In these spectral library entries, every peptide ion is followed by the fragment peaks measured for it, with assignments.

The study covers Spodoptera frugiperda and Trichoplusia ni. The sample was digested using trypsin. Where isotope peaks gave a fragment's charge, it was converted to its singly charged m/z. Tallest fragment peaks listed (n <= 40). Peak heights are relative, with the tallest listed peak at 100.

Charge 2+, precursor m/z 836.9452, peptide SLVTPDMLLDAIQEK
[110.072] 16
[120.081] 34
[129.102] 20 y1-H2O
[130.086] 11 y1-NH3
[136.076] 16
[147.113] 19 y1
[159.077] 10 internal-DA-CO
[173.129] 55 a2
[183.055] 10
[187.071] 17 internal-DA
[197.129] 12
[201.123] 100 b2
[213.087] 27 internal-PD
[214.155] 12
[233.129] 12
[261.123] 10
[262.140] 18
[300.155] 12 internal-LDA
[300.192] 23 b3
[344.126] 13 internal-PDM
[372.158] 12
[387.187] 13 y3-NH3
[401.240] 12 b4
[477.200] 10
[522.293] 14
[588.336] 17 y5
[659.356] 9
[685.326] 12 internal-PDMLLD
[703.362] 18 y6
[737.335] 14
[756.357] 10
[816.445] 16 y7
[843.472] 9
[929.533] 10 y8
[1060.571] 10 y9
[1158.613] 16
[1234.626] 10
[1272.650] 41 y11
[1457.767] 13
[1755.916] 13
Confidence: 99%

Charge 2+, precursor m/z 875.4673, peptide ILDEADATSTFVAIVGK
[120.081] 16 F immonium
[129.102] 26 y1-H2O
[147.113] 19 y1
[175.119] 20
[183.149] 24
[199.181] 100 a2
[201.123] 15 internal-LD-CO
[204.134] 55 y2
[211.144] 15
[217.082] 17 internal-DE-CO
[227.175] 39 b2
[229.119] 34 internal-LD
[245.077] 54 internal-DE
[300.156] 17
[303.203] 52 y3
[316.114] 45 internal-DEA
[333.188] 25
[339.203] 16
[342.202] 43 b3
[357.178] 13
[358.160] 28 internal-LDE
[416.287] 26 y4
[429.198] 23 internal-LDEA
[431.141] 14 internal-DEAD
[448.215] 18
[487.324] 31 y5
[586.391] 14 y6
[634.274] 21
[793.371] 13
[806.327] 24
[921.543] 18 y9
[935.365] 12
[942.443] 20
[1022.591] 21 y10
[1093.626] 15 y11
[1145.499] 16
[1208.655] 21 y12
[1242.561] 47
[1248.499] 17
[1251.629] 15
Confidence: 99%

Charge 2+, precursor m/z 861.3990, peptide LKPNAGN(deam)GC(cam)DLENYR
[129.102] 100
[147.113] 12
[158.092] 8 y1-NH3
[167.081] 8
[175.119] 19 y1
[184.108] 11 internal-PN-CO
[212.103] 62 internal-PN
[214.119] 8
[242.186] 9 b2
[260.197] 21
[283.140] 30 internal-PNA
[359.265] 8
[386.166] 8
[389.130] 7
[416.286] 8
[452.225] 18 y3
[455.189] 18 internal-PNAGN(deam)
[473.308] 42
[485.162] 20
[503.173] 10
[556.238] 8
[566.216] 9
[574.246] 25
[581.268] 10 y4
[584.229] 28
[602.241] 25
[645.356] 19
[694.352] 32 y5
[809.379] 10 y6
[843.426] 9
[969.409] 8 y7
[1026.430] 75 y8
[1123.441] 8 y9-H2O
[1141.455] 32 y9
[1198.478] 54 y10
[1269.517] 40 y11
[1383.556] 21 y12
[1463.593] 14 y13-NH3
[1480.612] 78 y13
[1608.701] 8 y14
Confidence: 99%

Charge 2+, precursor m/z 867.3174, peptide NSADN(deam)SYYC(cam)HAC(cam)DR
[110.072] 11 H immonium
[120.081] 33
[129.066] 12
[136.076] 35 Y immonium
[157.061] 27
[159.076] 17 internal-SA
[174.087] 49 a2
[175.119] 79 y1
[184.072] 19 b2-H2O
[185.056] 12 b2-NH3
[191.118] 12
[202.082] 83 b2
[255.109] 16 b3-H2O
[256.094] 24 b3-NH3
[256.129] 36
[272.172] 35
[273.119] 26 b3
[274.139] 16
[290.146] 13 y2
[371.119] 19 b4-NH3
[386.214] 13
[389.131] 14 internal-SADN(deam)
[450.176] 36 y3
[487.261] 13
[521.214] 64 y4
[558.299] 20
[658.272] 69 y5
[689.340] 19
[801.274] 12 y6-NH3
[818.291] 70
[981.366] 100 y7
[1055.467] 11
[1144.429] 37 y8
[1174.528] 18
[1231.461] 61 y9
[1273.570] 27
[1346.487] 35 y10
[1390.600] 18
[1461.514] 38 y11
[1532.552] 20 y12
Confidence: 99%